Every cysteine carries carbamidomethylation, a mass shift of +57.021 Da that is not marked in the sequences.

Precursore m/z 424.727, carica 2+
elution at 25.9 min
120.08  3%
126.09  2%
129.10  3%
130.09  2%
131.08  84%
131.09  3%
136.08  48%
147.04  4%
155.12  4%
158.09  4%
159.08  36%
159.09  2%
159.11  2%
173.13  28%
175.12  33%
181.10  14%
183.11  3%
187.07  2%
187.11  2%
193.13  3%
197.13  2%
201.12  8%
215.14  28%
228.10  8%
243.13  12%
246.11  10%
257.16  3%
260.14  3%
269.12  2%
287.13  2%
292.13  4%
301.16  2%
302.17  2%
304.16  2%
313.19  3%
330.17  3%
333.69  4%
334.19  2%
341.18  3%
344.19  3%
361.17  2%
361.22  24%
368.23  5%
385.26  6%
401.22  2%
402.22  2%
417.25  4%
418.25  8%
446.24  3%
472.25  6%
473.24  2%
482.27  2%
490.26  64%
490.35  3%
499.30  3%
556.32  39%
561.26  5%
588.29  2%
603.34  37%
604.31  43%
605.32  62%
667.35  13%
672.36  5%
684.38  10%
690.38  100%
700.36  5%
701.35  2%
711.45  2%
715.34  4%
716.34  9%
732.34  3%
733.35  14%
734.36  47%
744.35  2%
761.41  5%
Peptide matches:
* SASLESVR (0.99)
Modifications: none
Formula: C34H61N11O14
Theoretical neutral mass: 847.4399 Da
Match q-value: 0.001
Labelled peaks:
  175.12 y1
  361.22 y3
  490.26 y4
  603.34 y5
  690.38 y6
  761.41 y7
  159.08 b2
  246.11 b3
  158.09 y1-NH3
  257.16 y2-NH3
  344.19 y3-NH3
  472.25 y4-H2O
  672.36 y6-H2O
  228.10 b3-H2O
  341.18 b4-H2O
  131.08 a2
  159.11 internal SV-CO
  173.13 internal SL-CO
  183.11 internal SL-H2O
  187.11 internal SV
  201.12 internal SL
  215.14 internal LE-CO
  243.13 internal LE
  330.17 internal SLE

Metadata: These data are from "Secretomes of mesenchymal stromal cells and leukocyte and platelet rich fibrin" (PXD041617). Species of origin: Homo sapiens. Sample details: material: L-PRF conditioned medium; extract: conditioned medium, 3 kDa ultrafiltration. The protease here was trypsin. Mass spectrometer: LTQ Orbitrap Elite. Fragmentation method: HCD.